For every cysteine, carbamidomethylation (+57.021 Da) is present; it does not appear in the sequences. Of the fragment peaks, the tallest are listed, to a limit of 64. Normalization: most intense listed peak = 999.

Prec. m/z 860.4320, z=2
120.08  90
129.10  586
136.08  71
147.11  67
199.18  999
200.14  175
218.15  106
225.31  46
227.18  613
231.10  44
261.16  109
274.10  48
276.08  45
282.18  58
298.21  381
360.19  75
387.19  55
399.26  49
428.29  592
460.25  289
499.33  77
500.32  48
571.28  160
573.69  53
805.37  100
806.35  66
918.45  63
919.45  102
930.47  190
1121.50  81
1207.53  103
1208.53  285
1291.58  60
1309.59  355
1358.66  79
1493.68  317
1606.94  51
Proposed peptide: LLALTSSDLGCQ(+0.98)PSRT
Conf.: leaning
Observed mass: 1718.849 Da
Marked peaks:
  199.18 a2+
  227.18 b2+
  298.21 b3+
  399.26 internal LALT
  460.25 y4+
  571.28 y5-H2O+
  806.35 y7+
  919.45 y8+
  1121.50 y10+
  1208.53 y11+
  1291.58 y12-H2O+
  1309.59 y12+
  1493.68 y14+

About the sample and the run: The sample was taken from Homo sapiens. Recorded for this sample: run type: fraction series; material: kidney cortex biopsy, pooled; fraction: gel slice 16. Protease for the digest: trypsin. Spectra were acquired on Q Exactive HF.